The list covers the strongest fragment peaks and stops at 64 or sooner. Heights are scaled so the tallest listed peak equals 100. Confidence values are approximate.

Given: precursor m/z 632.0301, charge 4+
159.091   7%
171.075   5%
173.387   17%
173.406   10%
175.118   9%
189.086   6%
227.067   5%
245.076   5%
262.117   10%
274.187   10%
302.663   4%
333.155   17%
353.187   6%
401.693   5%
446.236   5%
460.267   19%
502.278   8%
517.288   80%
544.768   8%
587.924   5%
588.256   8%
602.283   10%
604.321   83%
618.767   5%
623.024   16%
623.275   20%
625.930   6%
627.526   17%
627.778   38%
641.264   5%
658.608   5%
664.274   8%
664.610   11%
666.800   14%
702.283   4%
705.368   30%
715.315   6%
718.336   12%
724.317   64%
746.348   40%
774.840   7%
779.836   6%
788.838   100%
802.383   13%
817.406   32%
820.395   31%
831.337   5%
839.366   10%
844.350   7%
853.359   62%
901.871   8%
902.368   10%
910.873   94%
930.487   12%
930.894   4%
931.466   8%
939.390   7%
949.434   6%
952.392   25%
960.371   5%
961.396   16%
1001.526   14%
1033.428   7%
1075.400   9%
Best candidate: RTPFEDWRDEDEEDTSGWVR, 99%
Modified residues: none; Error: +0.9 ppm; Explained intensity: 77%; Cleavages seen: 14 of 19; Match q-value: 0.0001; Protein match: NADH-quinone oxidoreductase subunit I (nqo9, A0A0D8FXH4); Position in protein: 146-165; Protein's organism: Ferrimicrobium acidiphilum; Precursor neutral mass: 2524.091 Da; Residues whose order the peaks leave open: R1-F4, E5-D6, W7-R8
Interpreted peaks: b12(2+) 788.838 | b14(2+) 910.873 | y5 604.321 | y4 517.288 | b11(2+) 724.317 | b13(2+) 853.359 | b6 746.348 | p-NH3(4+) 627.778 | y7 820.395 | y6 705.368 | b15-H2O(2+) 952.392 | y3 460.267 | p-H2O(4+) 627.526 | b15(2+) 961.396 | b10(2+) 666.800 | y7-H2O 802.383 | b14-NH3(2+) 902.368 | b9(2+) 602.283 | y2 274.187 | y1 175.118 | b8(2+) 544.768 | b14-H2O(2+) 901.871 | b4 502.278 | y10-H2O(2+) 588.256 | b17(2+) 1033.428 | imm W 159.091 | y15-NH3(2+) 939.390 | b13-H2O(2+) 844.350 | internal-TS 189.086 | y6(2+) 353.187 | b11-H2O(2+) 715.315 | y8 949.434 | b12-H2O(2+) 779.836 | y7-H2O(2+) 401.693 | internal-ED 245.076 | internal-ED-H2O 227.067 | internal-TS-H2O 171.075 | b15(3+) 641.264 | y5(2+) 302.663
Probably co-isolated: FNAIVDDIEAR (2+), giving b2 262.117 | b3 333.155 | y6 718.336 | y7 817.406 | y8 930.487 | y9 1001.526

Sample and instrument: Biological source: Ferrimicrobium acidiphilum DSM 19497. The study asks which respiratory proteins let the acidophilic actinobacterium Ferrimicrobium acidiphilum oxidise extracellular ferrous iron, combining in situ absorbance kinetics on intact cells with genomic and proteomic analysis. For the proteome, a single cell pellet was digested and fractionated offline into 12 fractions, each analysed by LC-MS/MS. The peptides result from digestion with trypsin. Acquisition details: instrument Orbitrap Fusion, fragmentation HCD.